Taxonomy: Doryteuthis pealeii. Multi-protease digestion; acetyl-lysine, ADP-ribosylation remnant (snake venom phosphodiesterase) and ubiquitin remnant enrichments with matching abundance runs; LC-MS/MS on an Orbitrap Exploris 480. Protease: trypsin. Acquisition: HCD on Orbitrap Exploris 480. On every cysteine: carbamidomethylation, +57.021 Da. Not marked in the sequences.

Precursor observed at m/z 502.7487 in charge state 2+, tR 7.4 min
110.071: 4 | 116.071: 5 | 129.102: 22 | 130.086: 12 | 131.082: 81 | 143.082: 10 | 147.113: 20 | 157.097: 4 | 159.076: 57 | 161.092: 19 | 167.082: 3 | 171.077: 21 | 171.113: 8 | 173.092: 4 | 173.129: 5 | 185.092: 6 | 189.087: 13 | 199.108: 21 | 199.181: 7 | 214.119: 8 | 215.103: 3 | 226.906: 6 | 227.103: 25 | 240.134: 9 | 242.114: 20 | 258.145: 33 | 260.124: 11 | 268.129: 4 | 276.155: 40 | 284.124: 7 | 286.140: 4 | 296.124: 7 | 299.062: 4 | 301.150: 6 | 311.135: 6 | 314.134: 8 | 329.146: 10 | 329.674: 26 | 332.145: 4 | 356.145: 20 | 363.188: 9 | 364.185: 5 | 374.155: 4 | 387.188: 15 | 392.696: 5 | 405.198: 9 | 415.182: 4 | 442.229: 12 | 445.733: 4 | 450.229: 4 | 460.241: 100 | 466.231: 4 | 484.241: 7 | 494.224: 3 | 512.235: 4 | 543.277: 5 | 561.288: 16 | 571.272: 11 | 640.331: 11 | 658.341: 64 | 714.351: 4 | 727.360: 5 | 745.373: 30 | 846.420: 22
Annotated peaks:
147.113,y1
276.155,y2
363.188,y3
460.241,y4
561.288,y5
658.341,y6
329.674,y6^2
745.373,y7
846.420,y8
159.076,b2
260.124,b3
129.102,y1-H2O
130.086,y1-NH3
258.145,y2-H2O
442.229,y4-H2O
543.277,y5-H2O
640.331,y6-H2O
727.360,y7-H2O
364.185,y7-H2O^2
450.229,y9-H2O^2
242.114,b3-H2O
329.146,b4-H2O
131.082,a2
157.097,internal-SP-CO
161.092,internal-TS-CO
167.082,internal-SP-H2O
171.077,internal-TS-H2O
171.113,internal-PT-CO
173.092,internal-AT
185.092,internal-SP
189.087,internal-TS
199.108,internal-PT
268.129,internal-TSP-H2O
286.140,internal-TSP
296.124,internal-PSE-H2O
314.134,internal-PSE
387.188,internal-TSPT
415.182,internal-TPSE
512.235,internal-PTPSE
Match: SATSPTPSEK 0.99
PTMs: none | Molecular formula: C41H69N11O18 | Calculated monoisotopic mass: 1003.4822 Da | Mass error: +0.6 ppm | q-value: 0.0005 | Source protein: Neurofilament protein (NF220, Q25388) | Residues whose order the peaks leave open: S1-A2